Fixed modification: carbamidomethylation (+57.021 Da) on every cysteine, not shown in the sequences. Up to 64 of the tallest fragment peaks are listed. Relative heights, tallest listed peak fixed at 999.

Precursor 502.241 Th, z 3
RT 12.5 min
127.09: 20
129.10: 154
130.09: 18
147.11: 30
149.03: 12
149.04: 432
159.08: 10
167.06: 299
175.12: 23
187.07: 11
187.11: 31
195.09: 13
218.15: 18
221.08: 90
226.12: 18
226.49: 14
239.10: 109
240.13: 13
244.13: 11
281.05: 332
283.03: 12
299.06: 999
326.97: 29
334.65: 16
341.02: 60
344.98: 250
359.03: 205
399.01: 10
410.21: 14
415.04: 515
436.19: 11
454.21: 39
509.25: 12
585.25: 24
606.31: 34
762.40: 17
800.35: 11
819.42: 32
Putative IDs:
1. HGTTGMTGGVSEKDK (90%)
Modified residues: none | Calculated monoisotopic mass: 1503.6988 Da | Explained intensity: 11% | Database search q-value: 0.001 | Observed mass: 1503.701 Da | Stretches of unproven order: H1-G2, T3-G5, G9-V10, S11-D14
Peak annotations: y1-H2O 129.10, y1-NH3 130.09, y1 147.11, y3-NH3++ 187.11, b2 195.09, y2-H2O 244.13, b7-H2O++ 334.65, y8++ 410.21, b5-H2O 436.19, b5 454.21, b6 585.25, y5 606.31, y7 762.40, y8 819.42

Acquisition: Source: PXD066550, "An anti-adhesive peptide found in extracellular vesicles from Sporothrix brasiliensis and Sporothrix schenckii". Biological source: Sporothrix sp. The protein sample was treated with trypsin for digestion. Spectra were acquired by HCD fragmentation; the instrument was Orbitrap Exploris 480.